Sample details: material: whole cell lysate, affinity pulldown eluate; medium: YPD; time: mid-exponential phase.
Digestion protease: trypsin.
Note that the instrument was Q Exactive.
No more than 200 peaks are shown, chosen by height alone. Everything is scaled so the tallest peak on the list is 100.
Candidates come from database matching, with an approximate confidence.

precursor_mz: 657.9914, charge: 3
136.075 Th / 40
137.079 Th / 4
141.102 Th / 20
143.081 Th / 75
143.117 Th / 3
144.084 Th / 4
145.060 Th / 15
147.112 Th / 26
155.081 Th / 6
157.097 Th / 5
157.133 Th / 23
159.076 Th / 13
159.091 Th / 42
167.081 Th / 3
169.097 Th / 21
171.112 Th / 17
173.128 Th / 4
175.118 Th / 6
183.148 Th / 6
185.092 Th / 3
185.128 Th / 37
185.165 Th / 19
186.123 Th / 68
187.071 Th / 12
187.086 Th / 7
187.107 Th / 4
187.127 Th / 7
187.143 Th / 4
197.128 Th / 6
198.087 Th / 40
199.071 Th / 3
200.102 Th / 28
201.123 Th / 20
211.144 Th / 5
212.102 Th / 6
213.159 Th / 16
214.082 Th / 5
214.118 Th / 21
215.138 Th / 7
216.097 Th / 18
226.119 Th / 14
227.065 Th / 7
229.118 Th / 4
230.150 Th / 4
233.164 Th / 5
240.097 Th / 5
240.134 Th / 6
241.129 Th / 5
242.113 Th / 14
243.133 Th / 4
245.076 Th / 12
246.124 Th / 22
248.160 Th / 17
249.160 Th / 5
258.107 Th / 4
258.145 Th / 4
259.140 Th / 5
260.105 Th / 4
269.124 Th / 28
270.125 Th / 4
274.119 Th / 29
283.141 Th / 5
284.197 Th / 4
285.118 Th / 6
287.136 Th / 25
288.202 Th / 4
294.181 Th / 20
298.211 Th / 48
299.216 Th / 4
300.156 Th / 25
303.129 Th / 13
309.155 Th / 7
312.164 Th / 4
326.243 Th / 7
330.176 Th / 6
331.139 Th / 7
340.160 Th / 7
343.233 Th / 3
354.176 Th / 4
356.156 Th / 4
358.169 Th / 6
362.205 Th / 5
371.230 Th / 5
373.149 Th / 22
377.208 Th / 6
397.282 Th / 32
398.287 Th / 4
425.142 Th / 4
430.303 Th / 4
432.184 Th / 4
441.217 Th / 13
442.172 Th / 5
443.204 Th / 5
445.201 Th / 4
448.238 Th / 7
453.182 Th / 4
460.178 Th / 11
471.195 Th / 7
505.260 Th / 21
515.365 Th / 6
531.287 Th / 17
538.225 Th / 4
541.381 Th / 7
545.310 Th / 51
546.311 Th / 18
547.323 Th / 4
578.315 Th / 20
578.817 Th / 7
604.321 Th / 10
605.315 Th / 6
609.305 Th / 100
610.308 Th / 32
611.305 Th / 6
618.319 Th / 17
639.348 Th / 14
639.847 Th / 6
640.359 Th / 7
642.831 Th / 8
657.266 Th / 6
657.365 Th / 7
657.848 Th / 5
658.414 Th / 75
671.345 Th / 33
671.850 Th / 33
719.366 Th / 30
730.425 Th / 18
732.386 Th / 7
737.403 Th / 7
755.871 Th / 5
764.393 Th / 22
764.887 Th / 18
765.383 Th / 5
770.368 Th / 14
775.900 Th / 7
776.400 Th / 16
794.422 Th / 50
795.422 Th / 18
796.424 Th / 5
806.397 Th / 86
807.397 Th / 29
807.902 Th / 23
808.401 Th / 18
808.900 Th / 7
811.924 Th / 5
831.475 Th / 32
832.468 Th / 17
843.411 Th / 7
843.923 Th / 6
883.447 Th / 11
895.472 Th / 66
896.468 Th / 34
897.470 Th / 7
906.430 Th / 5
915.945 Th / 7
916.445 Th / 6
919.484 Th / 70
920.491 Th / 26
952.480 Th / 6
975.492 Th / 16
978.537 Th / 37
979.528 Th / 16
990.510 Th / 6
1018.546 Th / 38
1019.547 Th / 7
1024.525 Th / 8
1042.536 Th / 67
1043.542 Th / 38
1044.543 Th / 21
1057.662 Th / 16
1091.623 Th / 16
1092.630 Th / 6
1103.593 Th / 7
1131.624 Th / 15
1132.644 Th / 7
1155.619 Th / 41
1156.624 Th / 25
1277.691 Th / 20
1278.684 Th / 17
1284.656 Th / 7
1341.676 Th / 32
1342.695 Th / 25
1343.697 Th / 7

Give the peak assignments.
147.112: y1
294.181: y2
441.217: y3
609.305: y5
737.403: y6
794.422: y7
895.472: y8
448.238: y8^2
1042.536: y9
1155.619: y10
578.315: y10^2
1284.656: y11
642.831: y11^2
1341.676: y12
671.345: y12^2
764.393: y13^2
843.411: y15^2
143.081: b2
200.102: b3
287.136: b4
358.169: b5
445.201: b6
545.310: y5-CH4SO
730.425: y7-CH4SO
831.475: y8-CH4SO
978.537: y9-CH4SO
1024.525: y9-H2O
1091.623: y10-CH4SO
546.311: y10-CH4SO^2
1277.691: y12-CH4SO
639.348: y12-CH4SO^2
732.386: y13-CH4SO^2
755.871: y13-NH3^2
906.430: y17-H2O^2
269.124: b4-H2O
340.160: b5-H2O
259.140: a4
330.176: a5
198.087: int. AGS-H2O
216.097: int. AGS
300.156: int. GEL
303.129: int. GSAS
331.139: int. SWG
362.205: int. LFT
373.149: int. WGE
432.184: int. SASW
159.091: W immonium
144.084: b2 M+1
270.125: b4-H2O M+1
578.817: y10^2 M+1
610.308: y5 M+1
639.847: y12-CH4SO^2 M+1
671.850: y12^2 M+1
795.422: y7 M+1
796.424: y7 M+2
896.468: y8 M+1
897.470: y8 M+2
1043.542: y9 M+1
1044.543: y9 M+2
1092.630: y10-CH4SO M+1
1156.624: y10 M+1
1278.684: y12-CH4SO M+1

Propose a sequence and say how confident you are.
AAGSASWGELFTGKPAM[Oxidation]FK (firm)

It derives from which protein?
Low-affinity glucose transporter HXT3 (HXT3, P32466), residues 302 to 320.

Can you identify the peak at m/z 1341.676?
It is y12 at m/z 1341.676: the last 12 residues (GELFTGKPAMFK), charge 1+.